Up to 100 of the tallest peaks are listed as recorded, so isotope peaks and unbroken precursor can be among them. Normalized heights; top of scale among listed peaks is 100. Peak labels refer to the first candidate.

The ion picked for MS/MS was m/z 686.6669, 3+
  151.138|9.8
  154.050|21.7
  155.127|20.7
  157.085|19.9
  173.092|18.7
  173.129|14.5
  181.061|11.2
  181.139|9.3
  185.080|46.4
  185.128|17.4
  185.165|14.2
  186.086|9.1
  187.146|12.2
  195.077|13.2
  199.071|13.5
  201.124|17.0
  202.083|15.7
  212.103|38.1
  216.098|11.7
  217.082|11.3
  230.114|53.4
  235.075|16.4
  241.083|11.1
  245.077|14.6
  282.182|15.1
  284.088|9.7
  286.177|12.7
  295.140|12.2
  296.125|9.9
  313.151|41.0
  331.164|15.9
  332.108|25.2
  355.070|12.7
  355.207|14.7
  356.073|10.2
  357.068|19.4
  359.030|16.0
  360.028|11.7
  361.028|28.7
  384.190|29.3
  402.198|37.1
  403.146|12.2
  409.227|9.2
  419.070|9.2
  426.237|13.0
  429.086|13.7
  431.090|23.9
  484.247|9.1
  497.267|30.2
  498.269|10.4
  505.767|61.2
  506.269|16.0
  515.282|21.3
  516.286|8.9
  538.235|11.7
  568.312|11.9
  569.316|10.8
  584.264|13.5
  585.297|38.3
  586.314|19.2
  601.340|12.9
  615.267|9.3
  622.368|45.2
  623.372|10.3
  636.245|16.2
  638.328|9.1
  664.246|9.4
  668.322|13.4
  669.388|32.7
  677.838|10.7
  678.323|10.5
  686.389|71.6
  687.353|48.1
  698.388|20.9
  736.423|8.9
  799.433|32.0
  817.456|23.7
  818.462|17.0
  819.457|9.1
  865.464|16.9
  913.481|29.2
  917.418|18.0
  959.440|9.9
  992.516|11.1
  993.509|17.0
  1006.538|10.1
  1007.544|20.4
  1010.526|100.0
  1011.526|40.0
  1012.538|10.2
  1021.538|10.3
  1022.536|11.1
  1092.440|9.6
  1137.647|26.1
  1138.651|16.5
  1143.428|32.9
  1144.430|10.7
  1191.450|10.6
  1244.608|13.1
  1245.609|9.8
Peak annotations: y(1) = 155.127; b(2)-H2O = 212.103; b(2) = 230.114; int. TAI = 286.177; b(3)-H2O = 313.151; b(3) = 331.164; int. SED = 332.108; y(3) = 355.207; b(4)-H2O = 384.190; b(4) = 402.198; int. ASED = 403.146; int. PNTL = 426.237; y(4) = 484.247; b(5)-H2O = 497.267; b(5)-H2O+i = 498.269; y(9)^2 = 505.767; y(9)^2+i = 506.269; b(5) = 515.282; b(5)+i = 516.286; b(6)-H2O = 568.312; y(5) = 585.297; b(6) = 586.314; y(6) = 698.388; y(7) = 799.433; y(8) = 913.481; b(9) = 917.418; y(9)-H2O = 992.516; y(9)-NH3 = 993.509; y(9) = 1010.526; y(9)+i = 1011.526; y(9)+2i = 1012.538
Rank 1: TQTAIASEDMPNTLTEAEK[+8.0142], secure
Elemental formula: C78[13C]6H140N20[15N]2O35S
Precursor error: +3.6 ppm
Intensity explained: 42%
Cleavages seen: 14 of 18
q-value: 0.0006
From protein: Spectrin beta chain, non-erythrocytic 1 (SPTBN1, Q01082)
Location: 1081-1099

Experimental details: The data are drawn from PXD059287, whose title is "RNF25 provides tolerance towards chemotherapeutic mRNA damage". Derived from Homo sapiens. Recorded for this sample: strain: HAP1; material: cells; dose: 5 µM; time: 4 hours; extract: diGly (ubiquitin remnant) peptide enrichment. The protease used was trypsin. The peptide ions were fragmented by HCD; the mass spectrometer was Q Exactive Plus.